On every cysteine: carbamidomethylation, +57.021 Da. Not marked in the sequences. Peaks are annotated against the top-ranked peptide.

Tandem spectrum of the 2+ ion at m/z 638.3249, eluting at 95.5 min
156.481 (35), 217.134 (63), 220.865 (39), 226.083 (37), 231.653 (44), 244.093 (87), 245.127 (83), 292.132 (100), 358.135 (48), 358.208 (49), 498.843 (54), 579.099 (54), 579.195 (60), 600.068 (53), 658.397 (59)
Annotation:
b2-H2O	226.083
b2	244.093
y2	292.132
b3	358.135
Possible peptides:
* ENNIPFLGVCL: low, 60%
* another sequence or form: low, 40%
Measured neutral mass: 1274.635 Da

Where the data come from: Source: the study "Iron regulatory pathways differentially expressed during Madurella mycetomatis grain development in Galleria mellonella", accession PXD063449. This sample is of Madurella mycetomatis origin. Sample details: strain: MM55; material: mycelia; treatment: iron limitation; time: 7 days; medium: iron-deplete yeast nitrogen base with glucose and glutamine, pH 6.5; extract: SDS lysate, FASP tryptic digest. Proteins were digested with trypsin. Instrument: Q Exactive; fragmentation: HCD.